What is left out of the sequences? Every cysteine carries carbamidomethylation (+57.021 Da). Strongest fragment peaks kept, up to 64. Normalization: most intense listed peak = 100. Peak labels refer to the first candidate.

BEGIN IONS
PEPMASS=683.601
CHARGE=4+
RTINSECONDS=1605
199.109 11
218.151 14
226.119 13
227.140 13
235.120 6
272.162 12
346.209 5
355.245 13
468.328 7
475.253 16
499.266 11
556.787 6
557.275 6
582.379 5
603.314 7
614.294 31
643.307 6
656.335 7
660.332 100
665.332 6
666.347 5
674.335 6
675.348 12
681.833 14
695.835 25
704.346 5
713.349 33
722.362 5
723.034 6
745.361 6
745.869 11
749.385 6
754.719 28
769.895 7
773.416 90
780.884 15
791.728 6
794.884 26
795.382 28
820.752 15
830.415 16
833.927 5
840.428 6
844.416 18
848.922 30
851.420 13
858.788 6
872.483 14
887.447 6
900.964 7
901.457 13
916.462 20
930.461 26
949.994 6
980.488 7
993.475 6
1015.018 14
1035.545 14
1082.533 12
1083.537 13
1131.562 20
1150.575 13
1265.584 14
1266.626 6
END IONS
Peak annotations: y2 +AK 218.15, y3 +Q 346.21, y4 +E 475.25, y5 +Q 603.31, y6 +G 660.33, y7 +I 773.42, y8 +V 872.48, y9 +Y 1035.55, y10 +D 1150.58, y11 +D 1265.58, y16++ 949.99, y18+++ +HE 722.36, y19++ +P 1131.56, y19+++ 754.72, y21+++ +PT 820.75, b3 +SAL 272.16, b15++ 848.92, b16++ +Y 930.46, y6-NH3 643.31, y13-H2O++ 749.39, int(PT) 199.11, int(PH) 235.12, int(PTPHEI) 675.35
Matches:
* SALPTPHEIRNHLDDYVIGQEQAK (secure)
Chemical formula: C119H187N35O39
Explained intensity: 50%
Bonds covered: 14 of 23
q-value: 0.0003
Measured neutral mass: 2730.375 Da

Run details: Peptides were generated by digestion with trypsin. Spectra from Q Exactive, fragmentation method HCD.